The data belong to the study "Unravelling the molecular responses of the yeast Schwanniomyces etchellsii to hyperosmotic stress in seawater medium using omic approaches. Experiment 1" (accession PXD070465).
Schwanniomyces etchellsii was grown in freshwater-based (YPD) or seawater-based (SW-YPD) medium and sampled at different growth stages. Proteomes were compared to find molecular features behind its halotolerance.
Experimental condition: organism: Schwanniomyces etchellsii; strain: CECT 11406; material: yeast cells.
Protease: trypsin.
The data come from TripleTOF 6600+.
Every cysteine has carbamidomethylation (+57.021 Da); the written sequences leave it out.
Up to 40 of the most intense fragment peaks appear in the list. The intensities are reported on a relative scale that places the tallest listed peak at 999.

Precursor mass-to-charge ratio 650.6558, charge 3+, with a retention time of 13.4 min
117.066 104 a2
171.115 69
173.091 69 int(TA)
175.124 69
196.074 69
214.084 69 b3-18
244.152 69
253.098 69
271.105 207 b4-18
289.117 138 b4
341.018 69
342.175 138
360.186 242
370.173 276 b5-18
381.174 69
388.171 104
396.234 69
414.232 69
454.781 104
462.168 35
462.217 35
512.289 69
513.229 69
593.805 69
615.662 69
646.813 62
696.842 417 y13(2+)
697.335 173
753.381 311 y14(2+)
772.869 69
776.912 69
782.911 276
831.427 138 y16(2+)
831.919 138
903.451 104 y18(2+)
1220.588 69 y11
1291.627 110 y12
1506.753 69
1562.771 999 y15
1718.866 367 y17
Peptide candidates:
#1 GSSGVGLTAAVTSDRETGER | good
Calculated monoisotopic mass: 1948.9450 Da; Matched intensity: 58%; Bonds covered: 8 of 19; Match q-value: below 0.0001; Measured neutral mass: 1948.946 Da